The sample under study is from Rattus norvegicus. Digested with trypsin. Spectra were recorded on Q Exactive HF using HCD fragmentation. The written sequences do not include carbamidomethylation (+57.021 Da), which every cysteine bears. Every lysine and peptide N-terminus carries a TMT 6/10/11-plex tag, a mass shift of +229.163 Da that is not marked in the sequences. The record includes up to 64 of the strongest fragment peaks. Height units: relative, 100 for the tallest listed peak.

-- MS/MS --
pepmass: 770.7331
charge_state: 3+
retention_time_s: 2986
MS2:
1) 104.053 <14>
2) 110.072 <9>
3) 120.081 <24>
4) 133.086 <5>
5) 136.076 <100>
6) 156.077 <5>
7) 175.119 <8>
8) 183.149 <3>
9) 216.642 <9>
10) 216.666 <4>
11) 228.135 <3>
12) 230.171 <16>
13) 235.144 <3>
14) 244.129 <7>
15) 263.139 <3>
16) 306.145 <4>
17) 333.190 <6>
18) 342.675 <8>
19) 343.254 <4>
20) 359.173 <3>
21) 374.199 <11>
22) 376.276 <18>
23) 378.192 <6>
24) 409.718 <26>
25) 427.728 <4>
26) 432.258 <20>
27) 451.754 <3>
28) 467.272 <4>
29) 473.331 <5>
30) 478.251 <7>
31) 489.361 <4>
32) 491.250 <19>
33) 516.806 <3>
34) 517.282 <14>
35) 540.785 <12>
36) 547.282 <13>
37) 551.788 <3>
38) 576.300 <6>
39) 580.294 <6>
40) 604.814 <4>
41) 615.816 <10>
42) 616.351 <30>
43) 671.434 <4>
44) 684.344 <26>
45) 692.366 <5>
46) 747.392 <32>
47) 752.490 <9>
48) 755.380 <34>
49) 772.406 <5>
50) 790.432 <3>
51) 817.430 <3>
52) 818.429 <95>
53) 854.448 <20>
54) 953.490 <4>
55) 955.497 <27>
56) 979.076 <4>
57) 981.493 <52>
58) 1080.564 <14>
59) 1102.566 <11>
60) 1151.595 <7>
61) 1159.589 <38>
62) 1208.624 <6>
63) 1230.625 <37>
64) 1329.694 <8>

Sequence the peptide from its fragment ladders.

Precursor m/z 770.7331, charge 3+, neutral mass 2309.177 Da.

The y series goes from the C-terminus, and its starting value is water plus a proton (19.018):
y1 175.119: +156.101 = R
y3 333.190: +158.071 = a gap that fits A + S, or G + T (order open)
y4 432.258: +99.068 = V
y5 547.282: +115.024 = D
y6 684.344: +137.062 = H
y7 755.380: +71.036 = A
y8 854.448: +99.068 = V
y9 955.497: +101.049 = T
y10 1102.566: +147.069 = F
y11 1159.589: +57.023 = G
y12 1230.625: +71.036 = A
y13 1329.694: +99.069 = V
Gap from the last y ion to MH+: 980.49 = residues not identified by this step

We read the b series from the N-terminus, starting from a proton (1.007):
b(n) 517.282: +516.275 = a gap that fits T + W, after taking off the terminal +229.16 (order open)
b(n) 616.351: +99.069 = V
b(n) 747.392: +131.041 = M
b(n) 818.429: +71.037 = A
b(n) 981.493: +163.064 = Y
b(n) 1080.564: +99.071 = V
b(n) 1151.595: +71.031 = A
b(n) 1208.624: +57.029 = G

Sequence with mass gaps: (516.275 Da)VMAYVAGFTVAHDV(158.071 Da)R.

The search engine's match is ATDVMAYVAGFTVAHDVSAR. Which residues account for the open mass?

The gap of 516.275 is [TMT6plex]-ATD, calculated 516.275.
The gap of 158.071 is SA, calculated 158.069.
Calculated mass 2309.168 Da; observed 2309.177 Da.

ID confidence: very high
Fragment assignments: 104.053 is M immonium | 110.072 is H immonium | 120.081 is F immonium | 136.076 is Y immonium | 175.119 is y1+ | 228.135 is internal-VAG | 230.171 is tag ion | 235.144 is internal-YV-CO | 263.139 is internal-YV | 306.145 is internal-GFT | 333.190 is y3+ | 342.675 is y6++ | 378.192 is y7++ | 427.728 is y8++ | 432.258 is y4+ | 478.251 is y9++ | 517.282 is b3+ | 547.282 is y5+ | 551.788 is y10++ | 580.294 is y11++ | 615.816 is y12++ | 616.351 is b4+ | 684.344 is y6+ | 747.392 is b5+ | 755.380 is y7+ | 790.432 is a6+ | 818.429 is b6+ | 854.448 is y8+ | 955.497 is y9+ | 981.493 is b7+ | 1080.564 is b8+ | 1102.566 is y10+ | 1151.595 is b9+ | 1159.589 is y11+ | 1208.624 is b10+ | 1230.625 is y12+ | 1329.694 is y13+